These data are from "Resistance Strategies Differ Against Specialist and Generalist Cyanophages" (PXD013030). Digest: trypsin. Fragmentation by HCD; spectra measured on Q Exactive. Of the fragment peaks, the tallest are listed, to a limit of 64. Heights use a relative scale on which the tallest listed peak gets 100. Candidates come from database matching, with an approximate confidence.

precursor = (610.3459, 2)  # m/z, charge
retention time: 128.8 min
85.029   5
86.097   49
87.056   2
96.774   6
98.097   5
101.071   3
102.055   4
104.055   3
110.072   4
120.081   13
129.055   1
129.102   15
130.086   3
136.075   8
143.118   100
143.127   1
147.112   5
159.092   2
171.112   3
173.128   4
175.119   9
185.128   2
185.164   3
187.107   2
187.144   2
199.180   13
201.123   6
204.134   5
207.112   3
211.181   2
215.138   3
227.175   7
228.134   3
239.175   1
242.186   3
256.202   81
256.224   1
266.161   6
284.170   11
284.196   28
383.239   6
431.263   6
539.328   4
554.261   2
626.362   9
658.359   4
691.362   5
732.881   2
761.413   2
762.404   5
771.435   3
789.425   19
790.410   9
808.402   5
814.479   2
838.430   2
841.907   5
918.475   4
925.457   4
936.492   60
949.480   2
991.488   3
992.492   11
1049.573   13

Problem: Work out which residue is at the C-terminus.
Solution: Lysine [K].

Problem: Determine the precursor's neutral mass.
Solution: 1218.677 Da, from (m/z − 1.00728) × 2.

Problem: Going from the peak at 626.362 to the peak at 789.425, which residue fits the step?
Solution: The observed gap, 163.063, agrees with the residue mass of tyrosine (Y), 163.063.

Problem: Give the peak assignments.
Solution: y1 +K 147.112 | y2 +H 284.170 | y3 +V 383.239 | y5 +GV 539.328 | y6 +S 626.362 | y7 +Y 789.425 | y8 +F 936.492 | y9 +L 1049.573 | b1 +(cam)-I 171.112 | b2 +L 284.196 | b3 +F 431.263 | y1-H2O 129.102 | y1-NH3 130.086 | y2-H2O 266.161 | y8-H2O 918.475 | a1 143.118 | a2 256.202 | imm(L/I) 86.097 | imm(H) 110.072 | imm(F) 120.081 | imm(Y) 136.075

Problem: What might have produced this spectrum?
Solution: (cam)-ILFYSGVVHK
Confidence in the match: 85%

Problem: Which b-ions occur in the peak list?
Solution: b1, b2 and b3.

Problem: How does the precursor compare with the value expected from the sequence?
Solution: Using the theoretical m/z of 610.3453, one obtains an error of +0.9 ppm.

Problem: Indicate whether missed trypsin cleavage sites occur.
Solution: No site was missed.

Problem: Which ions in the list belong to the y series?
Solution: y1, y2, y3, y5, y6, y7, y8 and y9.